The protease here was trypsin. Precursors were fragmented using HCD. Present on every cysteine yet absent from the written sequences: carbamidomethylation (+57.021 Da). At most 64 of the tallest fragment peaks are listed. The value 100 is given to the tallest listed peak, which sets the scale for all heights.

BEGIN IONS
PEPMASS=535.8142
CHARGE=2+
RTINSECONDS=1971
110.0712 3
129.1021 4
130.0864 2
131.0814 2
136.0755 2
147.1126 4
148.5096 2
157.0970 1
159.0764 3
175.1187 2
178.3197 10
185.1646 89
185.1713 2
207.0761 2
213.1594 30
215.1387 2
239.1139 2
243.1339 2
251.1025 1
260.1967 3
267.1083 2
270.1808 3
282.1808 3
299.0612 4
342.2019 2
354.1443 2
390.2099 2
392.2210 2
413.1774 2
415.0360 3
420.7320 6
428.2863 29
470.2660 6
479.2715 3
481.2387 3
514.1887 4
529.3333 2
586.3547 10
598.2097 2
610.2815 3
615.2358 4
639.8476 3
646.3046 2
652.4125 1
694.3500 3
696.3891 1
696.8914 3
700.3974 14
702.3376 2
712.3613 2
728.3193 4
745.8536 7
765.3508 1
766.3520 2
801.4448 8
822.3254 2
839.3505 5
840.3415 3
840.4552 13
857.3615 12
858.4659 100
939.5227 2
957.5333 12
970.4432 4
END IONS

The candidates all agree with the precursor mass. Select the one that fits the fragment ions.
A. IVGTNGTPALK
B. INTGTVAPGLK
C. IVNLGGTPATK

Option: A; peptide: IVGTNGTPALK. Matched b and y ions per candidate: 12 for A, 4 for B and 5 for C.

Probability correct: 99%
Assigned peaks:
mz,ion
147.1126,y1
260.1967,y2
428.2863,y4
529.3333,y5
586.3547,y6
700.3974,y7
801.4448,y8
858.4659,y9
957.5333,y10
479.2715,y10++
213.1594,b2
270.1808,b3
129.1021,y1-H2O
130.0864,y1-NH3
392.2210,y8-H2O++
840.4552,y9-H2O
420.7320,y9-H2O++
939.5227,y10-H2O
470.2660,y10-H2O++
185.1646,a2
131.0814,internal GT-CO
157.0970,internal VG
159.0764,internal GT
282.1808,internal PAL
Likely interfering peptide: VLELTHEND, charge 2, m/z 535.26; its peaks: b3 342.2019, y4 514.1887, y5 615.2358, y6 728.3193, y7 857.3615, y8 970.4432